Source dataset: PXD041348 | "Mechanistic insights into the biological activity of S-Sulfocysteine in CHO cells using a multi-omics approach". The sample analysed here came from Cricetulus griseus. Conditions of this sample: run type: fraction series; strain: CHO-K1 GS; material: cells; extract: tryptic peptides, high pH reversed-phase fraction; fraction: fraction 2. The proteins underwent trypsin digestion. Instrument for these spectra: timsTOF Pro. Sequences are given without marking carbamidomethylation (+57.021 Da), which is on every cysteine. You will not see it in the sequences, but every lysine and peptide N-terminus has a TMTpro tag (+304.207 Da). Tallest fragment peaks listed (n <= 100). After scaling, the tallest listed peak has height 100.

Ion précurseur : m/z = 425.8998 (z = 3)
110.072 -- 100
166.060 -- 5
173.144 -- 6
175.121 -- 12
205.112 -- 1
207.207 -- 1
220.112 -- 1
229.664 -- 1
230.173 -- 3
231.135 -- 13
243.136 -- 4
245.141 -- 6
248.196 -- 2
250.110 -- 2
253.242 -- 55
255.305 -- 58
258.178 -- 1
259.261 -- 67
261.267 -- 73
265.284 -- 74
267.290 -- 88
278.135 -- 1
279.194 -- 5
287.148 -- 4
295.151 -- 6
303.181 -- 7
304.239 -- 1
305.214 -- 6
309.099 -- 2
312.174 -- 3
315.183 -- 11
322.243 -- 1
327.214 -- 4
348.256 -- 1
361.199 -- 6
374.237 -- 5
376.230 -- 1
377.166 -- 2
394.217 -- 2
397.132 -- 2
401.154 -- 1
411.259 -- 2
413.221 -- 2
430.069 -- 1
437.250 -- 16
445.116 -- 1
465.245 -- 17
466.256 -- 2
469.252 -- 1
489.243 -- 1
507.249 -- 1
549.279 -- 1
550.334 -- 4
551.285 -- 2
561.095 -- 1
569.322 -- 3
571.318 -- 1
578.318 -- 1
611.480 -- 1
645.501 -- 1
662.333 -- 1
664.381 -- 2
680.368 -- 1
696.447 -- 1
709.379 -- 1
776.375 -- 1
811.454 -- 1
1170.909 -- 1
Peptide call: CIFTQFR 0.50
Measured neutral mass: 1274.678 Da
Ions assigned: 465.245 (b1), 437.250 (a1), 175.121 (y1), 305.214 (intact tag), 550.334 (a2), 551.285 (y4), 578.318 (b2), 811.454 (y6)